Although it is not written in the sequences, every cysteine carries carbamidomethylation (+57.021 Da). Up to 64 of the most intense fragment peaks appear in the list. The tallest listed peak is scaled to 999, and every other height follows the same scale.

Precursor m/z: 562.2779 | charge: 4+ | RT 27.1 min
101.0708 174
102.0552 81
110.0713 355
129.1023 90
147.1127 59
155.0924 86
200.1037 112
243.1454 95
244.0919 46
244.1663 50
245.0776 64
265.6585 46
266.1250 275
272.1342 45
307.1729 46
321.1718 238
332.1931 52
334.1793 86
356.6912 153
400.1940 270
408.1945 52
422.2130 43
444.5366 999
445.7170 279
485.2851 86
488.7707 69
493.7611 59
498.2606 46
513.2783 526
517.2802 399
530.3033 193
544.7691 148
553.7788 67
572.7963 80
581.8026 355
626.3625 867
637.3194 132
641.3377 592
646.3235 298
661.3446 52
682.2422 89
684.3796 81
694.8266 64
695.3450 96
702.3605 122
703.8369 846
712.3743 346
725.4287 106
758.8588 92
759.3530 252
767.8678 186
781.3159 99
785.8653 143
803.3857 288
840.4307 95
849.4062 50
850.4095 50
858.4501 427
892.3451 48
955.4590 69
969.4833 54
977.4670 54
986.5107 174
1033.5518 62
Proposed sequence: DRQLQAQDEEGGGHVPERPK
Confidence: 99%
Modified residues: none; Formula: C92H148N32O34; Calculated mass: 2245.0836 Da; Mass error: -0.5 ppm; Species: Homo sapiens
Ion assignments: 101.0708 -> imm(Q), 102.0552 -> imm(E), 110.0713 -> imm(H), 129.1023 -> y1-H2O, 147.1127 -> y1, 200.1037 -> int QA, 244.0919 -> int QD, 244.1663 -> y2, 245.0776 -> int DE, 272.1342 -> b2, 307.1729 -> y8³⁺, 321.1718 -> b5²⁺, 356.6912 -> b6²⁺, 400.1940 -> b3, 485.2851 -> a4, 488.7707 -> y9²⁺, 513.2783 -> b4, 517.2802 -> y10²⁺, 572.7963 -> y11-H2O²⁺, 581.8026 -> y11²⁺, 626.3625 -> y5, 637.3194 -> y12-H2O²⁺, 641.3377 -> b5, 646.3235 -> y12²⁺, 684.3796 -> a6, 694.8266 -> y13-H2O²⁺, 695.3450 -> b6-NH3, 703.8369 -> y13²⁺, 712.3743 -> b6, 725.4287 -> y6, 758.8588 -> y14-H2O²⁺, 759.3530 -> y14-NH3²⁺, 767.8678 -> y14²⁺, 803.3857 -> y15²⁺, 840.4307 -> b7, 955.4590 -> b8, 1033.5518 -> y10

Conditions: The sample material stems from Homo sapiens. The digesting enzyme was trypsin. Fragmentation was done with HCD.